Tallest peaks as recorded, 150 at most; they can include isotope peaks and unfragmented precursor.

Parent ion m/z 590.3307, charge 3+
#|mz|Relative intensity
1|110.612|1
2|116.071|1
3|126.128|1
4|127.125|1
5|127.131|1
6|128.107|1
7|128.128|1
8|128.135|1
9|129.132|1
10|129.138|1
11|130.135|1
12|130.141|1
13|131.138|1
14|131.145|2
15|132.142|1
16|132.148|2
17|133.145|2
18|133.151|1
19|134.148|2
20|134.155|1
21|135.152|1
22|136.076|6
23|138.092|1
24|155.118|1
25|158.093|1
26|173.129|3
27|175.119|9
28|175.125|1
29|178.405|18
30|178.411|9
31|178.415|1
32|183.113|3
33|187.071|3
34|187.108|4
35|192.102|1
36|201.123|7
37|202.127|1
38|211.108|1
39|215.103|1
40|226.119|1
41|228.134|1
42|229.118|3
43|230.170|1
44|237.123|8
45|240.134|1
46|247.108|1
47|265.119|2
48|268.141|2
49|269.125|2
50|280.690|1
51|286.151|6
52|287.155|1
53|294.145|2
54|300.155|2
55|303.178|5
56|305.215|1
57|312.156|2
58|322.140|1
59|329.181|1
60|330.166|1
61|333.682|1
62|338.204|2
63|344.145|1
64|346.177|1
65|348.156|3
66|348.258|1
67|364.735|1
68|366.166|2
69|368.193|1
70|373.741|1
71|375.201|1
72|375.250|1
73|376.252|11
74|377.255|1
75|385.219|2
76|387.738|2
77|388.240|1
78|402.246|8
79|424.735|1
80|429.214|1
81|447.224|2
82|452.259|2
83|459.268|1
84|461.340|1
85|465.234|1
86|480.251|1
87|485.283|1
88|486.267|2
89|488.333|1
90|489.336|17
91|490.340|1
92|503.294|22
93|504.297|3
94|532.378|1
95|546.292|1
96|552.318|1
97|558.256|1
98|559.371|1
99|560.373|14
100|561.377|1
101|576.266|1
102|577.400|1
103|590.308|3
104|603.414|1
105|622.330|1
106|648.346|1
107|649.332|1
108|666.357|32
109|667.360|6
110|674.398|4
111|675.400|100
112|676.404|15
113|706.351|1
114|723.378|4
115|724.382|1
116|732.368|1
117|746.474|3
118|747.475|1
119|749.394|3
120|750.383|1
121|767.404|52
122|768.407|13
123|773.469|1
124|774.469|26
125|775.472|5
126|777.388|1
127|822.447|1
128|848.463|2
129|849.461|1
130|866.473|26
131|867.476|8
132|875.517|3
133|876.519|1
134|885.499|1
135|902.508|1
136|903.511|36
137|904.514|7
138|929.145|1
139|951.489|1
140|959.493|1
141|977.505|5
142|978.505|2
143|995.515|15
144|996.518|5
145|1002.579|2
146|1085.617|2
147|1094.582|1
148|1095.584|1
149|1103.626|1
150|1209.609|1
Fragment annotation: {"175.119": "y1", "303.178": "y2", "402.246": "y3", "503.294": "y4", "666.357": "y5", "333.682": "y5(2+)", "767.404": "y6", "866.473": "y7", "995.515": "y8", "1094.582": "y9", "1209.609": "y10", "376.252": "b1", "489.336": "b2", "560.373": "b3", "675.400": "b4", "774.469": "b5", "903.511": "b6", "1002.579": "b7", "1103.626": "b8", "158.093": "y1-NH3", "286.151": "y2-NH3", "385.219": "y3-NH3", "485.283": "y4-H2O", "486.267": "y4-NH3", "648.346": "y5-H2O", "649.332": "y5-NH3", "749.394": "y6-H2O", "750.383": "y6-NH3", "375.201": "y6-H2O(2+)", "848.463": "y7-H2O", "424.735": "y7-H2O(2+)", "977.505": "y8-H2O", "885.499": "b6-H2O", "1085.617": "b8-H2O", "348.258": "a1", "461.340": "a2", "532.378": "a3", "746.474": "a5", "875.517": "a6", "173.129": "internal-VT-CO", "183.113": "internal-VT-H2O", "187.071": "internal-AD", "187.108": "internal-DV-CO", "201.123": "internal-VT", "211.108": "internal-VE-H2O", "215.103": "internal-DV", "228.134": "internal-VQ", "229.118": "internal-VE", "237.123": "internal-TY-CO", "247.108": "internal-TY-H2O", "265.119": "internal-TY", "300.155": "internal-LAD", "312.156": "internal-EVT-H2O", "329.181": "internal-TVQ", "330.166": "internal-EVT", "344.145": "internal-DVE", "348.156": "internal-TYT-H2O", "366.166": "internal-TYT", "465.234": "internal-VTYT", "136.076": "immonium Y", "305.215": "cleaved tag", "126.128": "reporter ion", "127.125": "reporter ion", "127.131": "reporter ion", "128.128": "reporter ion", "128.135": "reporter ion", "129.132": "reporter ion", "129.138": "reporter ion", "130.135": "reporter ion", "130.141": "reporter ion", "131.138": "reporter ion", "131.145": "reporter ion", "132.142": "reporter ion", "132.148": "reporter ion", "133.145": "reporter ion", "133.151": "reporter ion", "134.148": "reporter ion", "134.155": "reporter ion", "135.152": "reporter ion", "202.127": "internal-VT+i", "287.155": "y2-NH3+i", "377.255": "b1+i", "490.340": "b2+i", "504.297": "y4+i", "561.377": "b3+i", "667.360": "y5+i", "676.404": "b4+i", "747.475": "a5+i", "768.407": "y6+i", "775.472": "b5+i", "849.461": "y7-H2O+i", "867.476": "y7+i", "876.519": "a6+i", "904.514": "b6+i", "978.505": "y8-H2O+i", "996.518": "y8+i", "1095.584": "y9+i"}
First choice: [TMTpro]-ALADVEVTYTVQR (confidence 99%)
Chemical formula: C72[13C]7H130N18[15N]2O25
Monoisotopic mass: 1767.9692 Da
Matched intensity: 88%
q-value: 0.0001
Source protein: Thimet oligopeptidase (THOP1, P52888)
Organism: Homo sapiens

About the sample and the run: The biological source of the sample is Homo sapiens. The peptides result from digestion with trypsin. The mass spectrometer used was Orbitrap Fusion Lumos, with HCD as the fragmentation method.